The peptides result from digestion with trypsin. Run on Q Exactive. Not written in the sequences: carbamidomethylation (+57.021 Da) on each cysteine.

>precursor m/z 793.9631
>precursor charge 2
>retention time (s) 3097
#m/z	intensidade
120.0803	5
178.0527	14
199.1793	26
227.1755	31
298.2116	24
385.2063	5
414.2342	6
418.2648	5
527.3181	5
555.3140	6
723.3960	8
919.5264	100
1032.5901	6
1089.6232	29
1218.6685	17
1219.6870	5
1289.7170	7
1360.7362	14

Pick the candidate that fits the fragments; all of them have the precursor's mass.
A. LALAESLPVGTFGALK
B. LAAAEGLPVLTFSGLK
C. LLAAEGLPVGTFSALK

C
Tally of matched b and y ions: 4 for A, 1 for B and 11 for C.

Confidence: 99%
Explained peaks:
F immonium	120.08
a2+	199.18
b2+	227.18
b3+	298.21
internal-LAAE	385.21
y4+	418.26
a6+	527.32
b6+	555.31
y7+	723.40
y9+	919.53
y10+	1032.59
y11+	1089.62
y12+	1218.67
y13+	1289.72
y14+	1360.74